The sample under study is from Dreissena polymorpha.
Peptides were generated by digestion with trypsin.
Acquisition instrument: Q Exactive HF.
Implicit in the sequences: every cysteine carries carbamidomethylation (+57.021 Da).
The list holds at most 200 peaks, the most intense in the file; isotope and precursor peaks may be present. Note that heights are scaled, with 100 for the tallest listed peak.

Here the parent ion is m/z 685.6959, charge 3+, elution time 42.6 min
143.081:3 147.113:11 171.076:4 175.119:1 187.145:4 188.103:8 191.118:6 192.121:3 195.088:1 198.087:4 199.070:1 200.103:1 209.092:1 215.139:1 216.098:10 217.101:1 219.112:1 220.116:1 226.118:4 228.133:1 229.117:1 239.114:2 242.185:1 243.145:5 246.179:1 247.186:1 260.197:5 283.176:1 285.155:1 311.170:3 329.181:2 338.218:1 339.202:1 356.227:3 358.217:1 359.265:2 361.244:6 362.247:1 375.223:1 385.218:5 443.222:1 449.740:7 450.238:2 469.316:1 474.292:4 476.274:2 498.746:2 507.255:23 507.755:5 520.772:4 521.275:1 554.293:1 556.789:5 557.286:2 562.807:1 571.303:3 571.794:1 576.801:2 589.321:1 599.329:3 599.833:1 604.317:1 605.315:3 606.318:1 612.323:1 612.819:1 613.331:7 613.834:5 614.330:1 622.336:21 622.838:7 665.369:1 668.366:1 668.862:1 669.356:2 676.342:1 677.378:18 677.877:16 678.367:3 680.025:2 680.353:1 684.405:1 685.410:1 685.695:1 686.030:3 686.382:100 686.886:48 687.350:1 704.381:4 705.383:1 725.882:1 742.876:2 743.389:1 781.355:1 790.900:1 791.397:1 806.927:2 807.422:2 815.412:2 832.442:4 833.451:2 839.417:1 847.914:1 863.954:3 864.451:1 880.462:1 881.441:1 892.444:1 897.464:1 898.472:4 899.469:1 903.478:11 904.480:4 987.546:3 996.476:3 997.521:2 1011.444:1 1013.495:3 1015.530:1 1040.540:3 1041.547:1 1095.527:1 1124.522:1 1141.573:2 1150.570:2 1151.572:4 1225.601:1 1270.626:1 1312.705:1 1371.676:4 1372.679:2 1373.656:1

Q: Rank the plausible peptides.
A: NTLNKITETHAQVEDTLK
Confidence: confident
Also possible: nothing close

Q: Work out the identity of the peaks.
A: 147.113 y1, 188.103 a2, 198.087 b2-H2O, 199.070 b2-NH3, 216.098 b2, 217.101 b2 13C, 242.185 y2-H2O, 260.197 y2, 311.170 b3-H2O, 329.181 b3, 356.227 internal LNK, 361.244 y3, 362.247 y3 13C, 443.222 b4, 469.316 internal LNKI, 476.274 y4, 520.772 y9++, 521.275 y9++ 13C, 554.293 b5-NH3, 571.303 y10++, 576.801 b10++, 605.315 y5, 606.318 y5 13C, 612.323 b11++, 676.342 b12++, 680.025 precursor-NH3+++, 680.353 precursor-NH3+++ 13C, 685.695 precursor+++, 686.030 precursor+++ 13C, 687.350 y6-NH3, 704.381 y6, 705.383 y6 13C, 725.882 b13++, 742.876 y13++, 806.927 y14++, 807.422 y14++ 13C, 815.412 y7-NH3, 832.442 y7, 833.451 y7 13C, 839.417 b15-NH3++, 847.914 b15++, 863.954 y15++, 864.451 y15++ 13C, 897.464 b8-NH3, 903.478 y8, 904.480 y8 13C, 987.546 a9, 997.521 b9-H2O, 1015.530 b9, 1040.540 y9, 1041.547 y9 13C, 1141.573 y10, 1270.626 y11, 1371.676 y12, 1372.679 y12 13C

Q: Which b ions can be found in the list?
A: b2, b3, b4, b9, b10, b11, b12, b13 and b15.

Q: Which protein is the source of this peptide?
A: Uncharacterized protein (DPMN_144284, A0A9D4GFB3), residues 49 to 66.